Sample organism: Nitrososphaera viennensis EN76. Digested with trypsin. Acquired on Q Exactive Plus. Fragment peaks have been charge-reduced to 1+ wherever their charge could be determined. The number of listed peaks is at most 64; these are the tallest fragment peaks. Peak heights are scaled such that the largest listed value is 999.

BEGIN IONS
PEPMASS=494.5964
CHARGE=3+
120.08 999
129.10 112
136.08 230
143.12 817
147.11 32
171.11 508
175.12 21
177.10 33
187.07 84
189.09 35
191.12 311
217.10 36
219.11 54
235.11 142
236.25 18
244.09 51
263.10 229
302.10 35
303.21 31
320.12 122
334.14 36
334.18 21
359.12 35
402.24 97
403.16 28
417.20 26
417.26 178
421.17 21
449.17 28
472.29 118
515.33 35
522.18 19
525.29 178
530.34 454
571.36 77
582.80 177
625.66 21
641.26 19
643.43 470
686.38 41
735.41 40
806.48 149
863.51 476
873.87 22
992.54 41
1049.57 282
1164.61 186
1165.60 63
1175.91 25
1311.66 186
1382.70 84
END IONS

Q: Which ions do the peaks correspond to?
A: 120.08 [imm F], 143.12 [a2], 171.11 [b2], 863.51 [y7], 643.43 [y5], 530.34 [y4], 191.12 [int AF-CO], 1049.57 [y9], 136.08 [imm Y], 263.10 [int FD], 1164.61 [y10], 1311.66 [y11], 417.26 [y3], 525.29 [y9^2], 582.80 [y10^2], 806.48 [y6], 235.11 [int FD-CO], 320.12 [int FDG], 129.10 [y1-H2O], 187.07 [int GE], 1382.70 [y12], 219.11 [int AF], 244.09 [int GEG], 992.54 [y8], 334.14 [int AFD], 359.12 [int DGEG], 302.10 [int DGE], 147.11 [y1], 303.21 [y2], 449.17 [int FDGE], 334.18 [int GYI]

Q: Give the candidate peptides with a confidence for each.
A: VAFDGEGYILNRK, probability 0.99